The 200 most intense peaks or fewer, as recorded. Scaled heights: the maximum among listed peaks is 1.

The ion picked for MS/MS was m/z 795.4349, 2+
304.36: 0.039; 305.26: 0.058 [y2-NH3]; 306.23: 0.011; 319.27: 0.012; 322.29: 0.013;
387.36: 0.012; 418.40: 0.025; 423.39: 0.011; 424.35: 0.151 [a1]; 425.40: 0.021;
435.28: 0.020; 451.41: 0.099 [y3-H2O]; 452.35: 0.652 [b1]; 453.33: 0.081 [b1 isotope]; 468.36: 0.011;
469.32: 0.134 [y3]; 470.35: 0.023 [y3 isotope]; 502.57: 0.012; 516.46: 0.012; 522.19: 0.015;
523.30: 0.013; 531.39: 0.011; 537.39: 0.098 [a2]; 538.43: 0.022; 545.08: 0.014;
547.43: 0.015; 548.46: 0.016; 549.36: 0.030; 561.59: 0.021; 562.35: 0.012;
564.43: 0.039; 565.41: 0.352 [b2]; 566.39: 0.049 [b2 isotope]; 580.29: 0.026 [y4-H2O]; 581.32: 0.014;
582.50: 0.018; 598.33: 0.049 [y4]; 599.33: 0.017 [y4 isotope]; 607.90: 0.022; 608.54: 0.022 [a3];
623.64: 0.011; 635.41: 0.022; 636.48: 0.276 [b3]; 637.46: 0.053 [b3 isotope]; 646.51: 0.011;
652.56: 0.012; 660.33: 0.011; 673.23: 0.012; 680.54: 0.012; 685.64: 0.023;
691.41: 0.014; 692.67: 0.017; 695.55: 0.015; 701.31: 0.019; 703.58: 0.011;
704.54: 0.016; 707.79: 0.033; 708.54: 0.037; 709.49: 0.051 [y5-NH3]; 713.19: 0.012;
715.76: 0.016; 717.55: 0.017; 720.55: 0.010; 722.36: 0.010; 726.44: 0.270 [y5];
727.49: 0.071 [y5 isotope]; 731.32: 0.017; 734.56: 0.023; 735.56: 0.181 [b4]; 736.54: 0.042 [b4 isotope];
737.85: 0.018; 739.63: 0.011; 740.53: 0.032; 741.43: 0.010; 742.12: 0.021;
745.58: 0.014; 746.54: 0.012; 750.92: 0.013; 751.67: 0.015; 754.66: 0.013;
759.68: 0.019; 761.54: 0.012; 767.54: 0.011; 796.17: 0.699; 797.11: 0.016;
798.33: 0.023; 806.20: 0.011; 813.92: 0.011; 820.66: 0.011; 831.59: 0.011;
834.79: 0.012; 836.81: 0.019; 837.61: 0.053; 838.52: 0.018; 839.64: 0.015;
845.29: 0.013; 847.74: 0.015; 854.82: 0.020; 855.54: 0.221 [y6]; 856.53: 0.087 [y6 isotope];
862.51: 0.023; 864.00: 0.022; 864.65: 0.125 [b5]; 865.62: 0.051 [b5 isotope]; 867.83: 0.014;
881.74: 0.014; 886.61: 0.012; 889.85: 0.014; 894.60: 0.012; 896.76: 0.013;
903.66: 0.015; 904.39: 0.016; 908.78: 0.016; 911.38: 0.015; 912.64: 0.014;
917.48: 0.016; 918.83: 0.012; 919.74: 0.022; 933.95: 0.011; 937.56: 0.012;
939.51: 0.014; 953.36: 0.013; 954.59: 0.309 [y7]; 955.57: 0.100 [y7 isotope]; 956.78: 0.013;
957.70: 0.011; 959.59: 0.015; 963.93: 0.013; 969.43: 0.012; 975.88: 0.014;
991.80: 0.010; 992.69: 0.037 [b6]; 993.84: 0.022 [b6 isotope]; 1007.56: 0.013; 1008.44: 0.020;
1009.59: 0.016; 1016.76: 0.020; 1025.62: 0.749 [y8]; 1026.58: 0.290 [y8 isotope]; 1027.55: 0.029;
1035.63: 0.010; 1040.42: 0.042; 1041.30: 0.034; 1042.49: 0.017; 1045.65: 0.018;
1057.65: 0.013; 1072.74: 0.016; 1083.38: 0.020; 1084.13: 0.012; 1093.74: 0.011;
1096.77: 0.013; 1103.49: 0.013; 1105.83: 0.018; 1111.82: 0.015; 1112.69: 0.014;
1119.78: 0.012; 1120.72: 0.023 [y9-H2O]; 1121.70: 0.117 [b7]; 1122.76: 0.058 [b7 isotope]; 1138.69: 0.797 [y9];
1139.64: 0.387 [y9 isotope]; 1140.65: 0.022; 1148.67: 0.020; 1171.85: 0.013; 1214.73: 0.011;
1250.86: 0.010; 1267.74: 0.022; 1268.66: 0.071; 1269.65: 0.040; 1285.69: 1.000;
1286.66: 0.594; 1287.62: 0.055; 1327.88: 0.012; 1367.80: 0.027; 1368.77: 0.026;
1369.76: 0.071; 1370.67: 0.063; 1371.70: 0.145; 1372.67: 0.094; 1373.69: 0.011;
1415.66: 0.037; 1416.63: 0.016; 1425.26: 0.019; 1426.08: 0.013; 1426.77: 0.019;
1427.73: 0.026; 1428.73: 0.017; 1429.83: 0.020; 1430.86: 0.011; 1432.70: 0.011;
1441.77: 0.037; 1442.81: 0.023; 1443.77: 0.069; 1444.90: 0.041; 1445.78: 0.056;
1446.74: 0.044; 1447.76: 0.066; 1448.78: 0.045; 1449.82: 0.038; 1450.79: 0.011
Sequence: (itraq8)-FIAVEQEFFR (confidence 99%)
Theoretical neutral mass: 1588.8556 Da
Precursor mass error: -0.2 ppm
Bond coverage: 7 of 9
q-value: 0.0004
Residues whose order the peaks leave open: F8-R10

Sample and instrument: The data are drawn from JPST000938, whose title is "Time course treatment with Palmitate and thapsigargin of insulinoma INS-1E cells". This sample is of Rattus rattus origin. The sample: material: INS-1E insulinoma cells; strain: INS-1E. Digestion enzyme: trypsin. The instrument was LTQ Orbitrap Velos, and the fragmentation method was CID. Fragment masses are of low resolution, good to about 0.5 m/z.